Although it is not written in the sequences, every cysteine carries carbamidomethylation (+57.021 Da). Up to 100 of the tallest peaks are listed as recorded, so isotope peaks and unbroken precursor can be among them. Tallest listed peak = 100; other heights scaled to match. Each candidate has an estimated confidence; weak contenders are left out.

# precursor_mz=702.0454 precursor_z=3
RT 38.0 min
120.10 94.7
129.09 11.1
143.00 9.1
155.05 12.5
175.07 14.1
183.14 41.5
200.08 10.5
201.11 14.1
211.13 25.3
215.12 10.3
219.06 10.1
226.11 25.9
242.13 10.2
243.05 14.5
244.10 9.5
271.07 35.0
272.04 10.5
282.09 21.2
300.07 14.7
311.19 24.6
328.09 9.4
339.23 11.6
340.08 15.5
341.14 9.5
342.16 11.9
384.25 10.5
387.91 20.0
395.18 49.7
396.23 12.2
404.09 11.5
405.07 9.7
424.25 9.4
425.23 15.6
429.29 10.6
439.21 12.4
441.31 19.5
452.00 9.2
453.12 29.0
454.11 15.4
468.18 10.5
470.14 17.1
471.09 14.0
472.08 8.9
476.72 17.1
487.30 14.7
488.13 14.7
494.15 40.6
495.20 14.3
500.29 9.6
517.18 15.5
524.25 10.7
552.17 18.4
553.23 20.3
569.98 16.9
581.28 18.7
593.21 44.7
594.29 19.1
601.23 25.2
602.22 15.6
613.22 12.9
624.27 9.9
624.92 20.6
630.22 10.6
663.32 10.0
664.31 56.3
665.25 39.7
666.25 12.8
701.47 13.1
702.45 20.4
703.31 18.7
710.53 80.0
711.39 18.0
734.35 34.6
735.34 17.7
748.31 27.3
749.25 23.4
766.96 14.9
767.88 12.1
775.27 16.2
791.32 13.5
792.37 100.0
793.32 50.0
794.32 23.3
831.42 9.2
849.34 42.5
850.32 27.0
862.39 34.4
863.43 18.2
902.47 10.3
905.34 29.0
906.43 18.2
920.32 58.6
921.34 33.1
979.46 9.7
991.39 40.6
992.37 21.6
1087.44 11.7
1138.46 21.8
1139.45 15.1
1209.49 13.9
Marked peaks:
y(1): 175.07
y(3): 395.18
y(4): 494.15
y(5): 593.21
y(6): 664.31
y(7): 792.37
y(8): 905.34
b(2): 143.00
b(3): 271.07
b(4): 384.25
b(6)-NH3: 553.23
a(3): 243.05
y(3) M+1: 396.23
y(4) M+1: 495.20
y(5) M+1: 594.29
y(7) M+1: 793.32
y(8) M+1: 906.43
Leading candidate: AAQLSVLCQDLIQAVVGYR
How sure: high
Modifications: only the fixed ones
Monoisotopic mass: 2103.1147 Da
Neutral mass: 2103.114 Da

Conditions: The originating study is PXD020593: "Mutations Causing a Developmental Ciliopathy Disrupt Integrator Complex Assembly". Species in the dataset: Drosophila melanogaster and Homo sapiens. Enzymatic digestion was performed using trypsin. Note that the instrument was Orbitrap Fusion. Fragment m/z values are accurate only to about 0.5.